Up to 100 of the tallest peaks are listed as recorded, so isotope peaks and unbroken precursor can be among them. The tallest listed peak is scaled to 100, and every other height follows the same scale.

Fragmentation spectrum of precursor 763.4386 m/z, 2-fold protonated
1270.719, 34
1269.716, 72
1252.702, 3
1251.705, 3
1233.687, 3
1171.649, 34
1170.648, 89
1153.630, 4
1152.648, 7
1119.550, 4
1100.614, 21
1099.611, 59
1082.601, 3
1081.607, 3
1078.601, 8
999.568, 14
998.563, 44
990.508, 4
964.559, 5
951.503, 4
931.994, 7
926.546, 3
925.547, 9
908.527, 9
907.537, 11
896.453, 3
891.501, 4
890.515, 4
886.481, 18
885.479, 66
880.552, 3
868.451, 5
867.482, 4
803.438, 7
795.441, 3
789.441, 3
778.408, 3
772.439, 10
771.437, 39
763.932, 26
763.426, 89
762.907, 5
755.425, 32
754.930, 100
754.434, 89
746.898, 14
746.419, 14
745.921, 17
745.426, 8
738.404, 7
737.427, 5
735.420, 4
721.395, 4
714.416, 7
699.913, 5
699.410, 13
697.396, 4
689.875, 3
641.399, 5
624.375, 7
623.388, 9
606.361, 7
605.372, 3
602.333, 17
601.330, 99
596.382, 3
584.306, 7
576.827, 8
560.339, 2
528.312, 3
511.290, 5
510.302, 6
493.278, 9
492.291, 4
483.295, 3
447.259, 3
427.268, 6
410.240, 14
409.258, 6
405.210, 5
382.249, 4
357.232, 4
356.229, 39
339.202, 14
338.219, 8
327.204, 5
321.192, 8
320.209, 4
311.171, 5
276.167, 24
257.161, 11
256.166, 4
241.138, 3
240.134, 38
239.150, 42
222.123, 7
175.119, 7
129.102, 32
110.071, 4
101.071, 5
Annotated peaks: 101.071: a1, 175.119: y1, 239.150: b2-H2O, 240.134: b2-NH3, 241.138: b2-NH3 13C, 257.161: b2, 276.167: y2, 338.219: b3-H2O, 339.202: b3-NH3, 356.229: b3, 357.232: b3 13C, 405.210: y3, 409.258: b4-H2O, 410.240: b4-NH3, 427.268: b4, 510.302: b5-H2O, 511.290: b5-NH3, 528.312: b5, 576.827: y11-H2O²⁺, 584.306: y5-NH3, 601.330: y5, 602.333: y5 13C, 623.388: b6-H2O, 624.375: b6-NH3, 641.399: b6, 699.410: y13²⁺, 699.913: y13²⁺ 13C, 714.416: y6, 737.427: b7-H2O, 754.434: precursor-H2O²⁺, 754.930: precursor-NH3²⁺, 755.425: precursor-NH3²⁺ 13C, 771.437: y7, 772.439: y7 13C, 795.441: b8-NH3, 868.451: y8-NH3, 885.479: y8, 886.481: y8 13C, 907.537: b9-H2O, 908.527: b9-NH3, 925.547: b9, 926.546: b9 13C, 998.563: y9, 999.568: y9 13C, 1081.607: y10-H2O, 1082.601: y10-H2O 13C, 1099.611: y10, 1100.614: y10 13C, 1152.648: y11-H2O, 1153.630: y11-NH3, 1170.648: y11, 1171.649: y11 13C, 1233.687: b12-NH3, 1251.705: y12-H2O, 1252.702: y12-H2O 13C, 1269.716: y12, 1270.719: y12 13C
Sequence: QKVATLNGIPVETR
Reliability: 99%
Also possible: none found
PTMs: none | Elemental formula: C66H116N20O21 | Calculated mass: 1524.8624 Da | Cleavages seen: 12 of 13 | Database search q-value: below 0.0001 | From protein: Transketolase (Amuc_0530, B2UNZ8) | Residues: 534-547 | Species: Akkermansia muciniphila | Measured neutral mass: 1524.863 Da | Residues the ladder does not order: P10-V11

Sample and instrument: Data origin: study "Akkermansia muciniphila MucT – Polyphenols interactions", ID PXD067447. Sample organism: Akkermansia muciniphila ATCC BAA-835. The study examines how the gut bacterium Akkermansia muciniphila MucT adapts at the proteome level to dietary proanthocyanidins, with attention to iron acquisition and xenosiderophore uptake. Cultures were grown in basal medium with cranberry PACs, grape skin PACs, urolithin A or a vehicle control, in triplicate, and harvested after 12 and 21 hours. The sample: strain: MucT (ATCC BAA-835); material: cells; medium: basal medium; treatment: vehicle control; time: 12 h. Digestion protease: trypsin. Recorded with HCD fragmentation (instrument: Orbitrap Exploris 480).